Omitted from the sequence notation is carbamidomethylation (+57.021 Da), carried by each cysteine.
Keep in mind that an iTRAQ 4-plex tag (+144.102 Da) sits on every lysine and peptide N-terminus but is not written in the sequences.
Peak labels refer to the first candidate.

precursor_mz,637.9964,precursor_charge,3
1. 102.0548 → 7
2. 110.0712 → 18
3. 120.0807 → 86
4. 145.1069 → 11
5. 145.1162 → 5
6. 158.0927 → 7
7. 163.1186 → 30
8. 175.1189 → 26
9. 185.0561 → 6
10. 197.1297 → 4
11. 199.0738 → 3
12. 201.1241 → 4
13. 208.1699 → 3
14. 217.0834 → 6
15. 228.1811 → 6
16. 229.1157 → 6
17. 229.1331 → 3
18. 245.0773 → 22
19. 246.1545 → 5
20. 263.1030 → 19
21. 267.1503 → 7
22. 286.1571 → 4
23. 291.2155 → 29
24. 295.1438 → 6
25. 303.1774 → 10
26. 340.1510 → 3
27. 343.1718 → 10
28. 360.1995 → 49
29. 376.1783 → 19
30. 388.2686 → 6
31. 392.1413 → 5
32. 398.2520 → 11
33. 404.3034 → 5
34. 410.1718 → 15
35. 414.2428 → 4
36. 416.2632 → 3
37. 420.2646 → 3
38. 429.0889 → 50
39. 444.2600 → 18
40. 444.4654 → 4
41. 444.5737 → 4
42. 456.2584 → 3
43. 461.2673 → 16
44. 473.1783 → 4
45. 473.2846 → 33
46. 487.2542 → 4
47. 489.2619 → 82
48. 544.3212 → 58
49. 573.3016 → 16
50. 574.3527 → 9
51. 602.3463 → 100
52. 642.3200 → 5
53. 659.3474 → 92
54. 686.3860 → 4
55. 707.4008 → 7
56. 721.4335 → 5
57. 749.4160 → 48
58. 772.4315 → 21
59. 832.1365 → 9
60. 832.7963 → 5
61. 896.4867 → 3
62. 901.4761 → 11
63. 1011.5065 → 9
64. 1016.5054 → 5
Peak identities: 102.0548 [imm(E)] | 120.0807 [imm(F)] | 158.0927 [y1-NH3] | 175.1189 [y1] | 217.0834 [int(DE-CO)] | 229.1331 [y2-NH3] | 245.0773 [int(DE)] | 246.1545 [y2] | 263.1030 [int(FD)] | 267.1503 [int(FF-CO)] | 295.1438 [int(FF)] | 303.1774 [y3] | 343.1718 [y4-NH3] | 360.1995 [y4] | 376.1783 [b2] | 410.1718 [int(FFD)] | 456.2584 [y5-NH3] | 461.2673 [a3] | 473.2846 [y5] | 489.2619 [b3] | 544.3212 [y6] | 574.3527 [a4] | 602.3463 [b4] | 642.3200 [y7-NH3] | 659.3474 [y7] | 749.4160 [b5] | 772.4315 [y8] | 896.4867 [b6] | 901.4761 [y9] | 1011.5065 [b7] | 1016.5054 [y10]
Top candidate: ACLIFFDEIDAIGGAR (almost certain)
Modified residues: only the fixed ones
Monoisotopic mass: 1910.9682 Da
Error: -0.4 ppm
Intensity explained: 72%
Bonds covered: 14 of 15
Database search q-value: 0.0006
Protein's organism: Homo sapiens
Neutral mass: 1910.967 Da
Stretches of unproven order: A1-C2

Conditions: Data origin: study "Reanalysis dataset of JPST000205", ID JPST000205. Sampled organism(s): Homo sapiens. Sample details: strain: HCT116; material: cells; health: colorectal cancer; itraq mix: metastatic clone (116, 117) vs non-metastatic parent clone (114, 115). Protein digestion was performed with trypsin. The mass spectrometer used for acquisition was LTQ Orbitrap Velos.